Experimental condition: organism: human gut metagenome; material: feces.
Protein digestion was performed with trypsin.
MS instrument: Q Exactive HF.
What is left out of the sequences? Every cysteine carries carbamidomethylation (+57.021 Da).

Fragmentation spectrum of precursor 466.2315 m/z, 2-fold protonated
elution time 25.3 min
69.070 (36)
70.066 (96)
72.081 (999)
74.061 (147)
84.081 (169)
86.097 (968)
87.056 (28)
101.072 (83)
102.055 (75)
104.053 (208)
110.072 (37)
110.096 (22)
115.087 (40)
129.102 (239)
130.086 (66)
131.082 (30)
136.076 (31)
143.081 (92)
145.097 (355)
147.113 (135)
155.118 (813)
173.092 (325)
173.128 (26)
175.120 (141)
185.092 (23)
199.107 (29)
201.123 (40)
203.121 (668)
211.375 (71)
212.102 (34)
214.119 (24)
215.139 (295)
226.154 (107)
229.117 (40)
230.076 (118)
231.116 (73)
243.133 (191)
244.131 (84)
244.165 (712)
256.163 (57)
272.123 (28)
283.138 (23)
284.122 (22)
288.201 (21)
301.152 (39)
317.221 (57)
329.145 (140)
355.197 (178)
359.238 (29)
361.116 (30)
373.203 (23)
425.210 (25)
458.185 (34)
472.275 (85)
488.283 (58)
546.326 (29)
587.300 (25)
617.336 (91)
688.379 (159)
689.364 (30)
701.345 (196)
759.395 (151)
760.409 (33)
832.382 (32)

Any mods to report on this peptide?
No, nothing to report.

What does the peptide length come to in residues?
It contains 8 residues.

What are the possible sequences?
VMNDVEPK 99%

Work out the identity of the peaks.
72.08 [Imm-V], 244.17 [y2], 203.12 [a2], 129.10 [y1-18], 104.05 [Imm-M], 701.35 [y6], 355.20 [y3-18], 84.08 [Imm-K-17], 329.15 [NDV internal], 147.11 [y1], 226.15 [y2-18], 70.07 [Imm-P], 472.28 [y4], 102.06 [Imm-E], 231.12 [b2], 130.09 [y1-17], 458.19 [NDVE internal], 832.38 [y7], 361.12 [MND internal], 87.06 [Imm-N], 587.30 [y5], 373.20 [y3]

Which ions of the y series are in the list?
y1, y2, y3, y4, y5, y6 and y7.